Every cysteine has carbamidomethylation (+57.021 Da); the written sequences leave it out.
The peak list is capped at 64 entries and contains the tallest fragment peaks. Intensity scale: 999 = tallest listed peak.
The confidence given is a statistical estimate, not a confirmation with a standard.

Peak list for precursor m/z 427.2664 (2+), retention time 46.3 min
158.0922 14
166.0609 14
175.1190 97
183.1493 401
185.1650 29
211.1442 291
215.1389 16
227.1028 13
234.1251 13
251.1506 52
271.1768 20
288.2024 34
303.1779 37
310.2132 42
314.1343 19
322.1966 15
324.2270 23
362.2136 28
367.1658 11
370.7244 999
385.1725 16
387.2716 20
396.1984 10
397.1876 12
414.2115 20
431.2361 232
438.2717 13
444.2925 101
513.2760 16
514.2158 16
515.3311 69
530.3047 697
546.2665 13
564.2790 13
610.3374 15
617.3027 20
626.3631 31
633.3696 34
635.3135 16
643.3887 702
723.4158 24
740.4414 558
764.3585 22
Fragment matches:
m/z 175.12: y1
m/z 303.18: y2
m/z 431.24: y3
m/z 530.30: y4
m/z 643.39: y5
m/z 322.20: y5++
m/z 740.44: y6
m/z 370.72: y6++
m/z 211.14: b2
m/z 324.23: b3
m/z 158.09: y1-NH3
m/z 414.21: y3-NH3
m/z 513.28: y4-NH3
m/z 626.36: y5-NH3
m/z 723.42: y6-NH3
m/z 362.21: y6-NH3++
m/z 183.15: a2
m/z 310.21: internal PLV
m/z 438.27: internal PLVQ
Leading candidate: IPLVQQR [near certain]
Chemical formula: C38H68N12O10 | Mass error: +0.1 ppm | Matched intensity: 88% | Bonds covered: 6 of 6 | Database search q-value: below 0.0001 | From protein: Chaperone protein DnaK (dnaK, O67118) | Protein's organism: Aquifex aeolicus | Precursor neutral mass: 852.518 Da | Stretches of unproven order: none

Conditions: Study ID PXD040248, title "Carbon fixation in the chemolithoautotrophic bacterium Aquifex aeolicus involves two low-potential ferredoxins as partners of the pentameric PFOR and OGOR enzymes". The biological material was derived from Aquifex aeolicus. Sample conditions: strain: VF5; material: cells; medium: SME mineral medium with thiosulfate under H2/CO2; time: late exponential phase; extract: total protein extract (5% SDS), S-Trap digestion. Proteolysis: trypsin. Mass spectrometer: Q Exactive. Fragmentation method: HCD.